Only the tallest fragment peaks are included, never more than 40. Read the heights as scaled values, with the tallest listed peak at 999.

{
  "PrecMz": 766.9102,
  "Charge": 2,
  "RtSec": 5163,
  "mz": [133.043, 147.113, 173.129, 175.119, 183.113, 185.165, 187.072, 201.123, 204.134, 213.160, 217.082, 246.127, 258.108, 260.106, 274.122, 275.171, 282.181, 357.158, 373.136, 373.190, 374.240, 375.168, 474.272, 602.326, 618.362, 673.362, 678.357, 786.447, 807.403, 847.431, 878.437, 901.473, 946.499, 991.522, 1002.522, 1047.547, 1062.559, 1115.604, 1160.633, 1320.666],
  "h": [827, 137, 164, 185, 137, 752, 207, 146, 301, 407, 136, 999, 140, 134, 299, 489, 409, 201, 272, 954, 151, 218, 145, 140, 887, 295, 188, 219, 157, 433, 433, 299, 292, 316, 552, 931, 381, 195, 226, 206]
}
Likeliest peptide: LVC(cam)ITVNDPFVAGK (99%)
Molecular formula: C69H113N17O20S
Calculated mass: 1531.8069 Da
Explained intensity: 67%
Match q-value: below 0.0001
Source protein: Glutathione-dependent peroxiredoxin (Pden_2325, A1B4H2)
Position in protein: 79-92
Protein's organism: Paracoccus denitrificans
Precursor neutral mass: 1531.806 Da
Stretches of unproven order: L1-V2, N7-D8, P9-F10
Labelled peaks:
imm C(cam) 133.043
y(1)+ 147.113
int(TV-CO) 173.129
int(TV-H2O) 183.113
a(2)+ 185.165
int(TV) 201.123
y(2)+ 204.134
b(2)+ 213.160
int(C(cam)I-CO) 246.127
int(VC(cam)) 260.106
int(C(cam)I) 274.122
y(3)+ 275.171
int(C(cam)IT-H2O) 357.158
b(3)+ 373.190
y(4)+ 374.240
int(C(cam)IT) 375.168
y(6)+ 618.362
y(8)+ 847.431
y(9)+ 946.499
y(10)+ 1047.547
y(11)+ 1160.633
y(12)+ 1320.666
Apparently also in the isolation window: DAADVAIAEGFAVER (2+, m/z 767.38): y(1)+ 175.119, b(2)+ 187.072, b(3)+ 258.108, b(4)+ 373.136, y(6)+ 678.357, y(7)+ 807.403, y(8)+ 878.437, y(9)+ 991.522, y(10)+ 1062.559

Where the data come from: This sample is of Paracoccus denitrificans PD1222 origin. Recorded for this sample: strain: PD1222; material: cells; time: mid-exponential phase; extract: SDS lysate, tryptic peptides (SP3). The protease used was trypsin. Instrument used: Q Exactive.